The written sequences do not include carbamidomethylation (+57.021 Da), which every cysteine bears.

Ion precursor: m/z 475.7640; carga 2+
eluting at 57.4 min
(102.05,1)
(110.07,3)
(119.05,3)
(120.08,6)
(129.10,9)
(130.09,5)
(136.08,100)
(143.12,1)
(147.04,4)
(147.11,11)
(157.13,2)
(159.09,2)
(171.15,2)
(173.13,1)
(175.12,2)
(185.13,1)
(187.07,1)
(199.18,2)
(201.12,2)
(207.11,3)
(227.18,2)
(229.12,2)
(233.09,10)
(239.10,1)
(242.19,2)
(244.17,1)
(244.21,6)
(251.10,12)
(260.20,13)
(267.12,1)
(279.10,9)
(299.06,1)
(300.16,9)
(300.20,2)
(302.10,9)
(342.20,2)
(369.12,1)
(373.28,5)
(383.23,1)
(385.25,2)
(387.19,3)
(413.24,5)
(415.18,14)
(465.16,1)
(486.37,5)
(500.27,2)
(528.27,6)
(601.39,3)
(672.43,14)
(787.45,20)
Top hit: YDADLILK, confident
Precursor mass error: +1.5 ppm | Intensity explained: 79% | Backbone bonds with an ion: 7 of 7 | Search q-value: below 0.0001 | Protein's organism: Entamoeba histolytica | Order taken from the database: none
Fragment assignments:
- y1-H2O, 129.10
- y1-NH3, 130.09
- immonium Y, 136.08
- y1, 147.11
- int DA, 187.07
- int LI-CO, 199.18
- int DL-CO, 201.12
- int LI, 227.18
- int DL, 229.12
- y2-H2O, 242.19
- a2, 251.10
- y2, 260.20
- b2, 279.10
- int ADL, 300.16
- int DAD, 302.10
- int DLI, 342.20
- y3, 373.28
- int ADLI, 413.24
- int DADL, 415.18
- b4, 465.16
- y4, 486.37
- y5, 601.39
- y6, 672.43
- y7, 787.45

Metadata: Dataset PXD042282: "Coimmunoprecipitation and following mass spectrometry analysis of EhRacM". Species sampled: Entamoeba histolytica HM-1:IMSS. Sample conditions: strain: HM-1:IMSS; material: trophozoites; genotype: HA-EhRacM overexpression; treatment: DSP crosslinking; medium: BIS medium; extract: anti-HA co-immunoprecipitation eluate. Peptides were generated by digestion with trypsin. Instrument of acquisition: Orbitrap Fusion Lumos.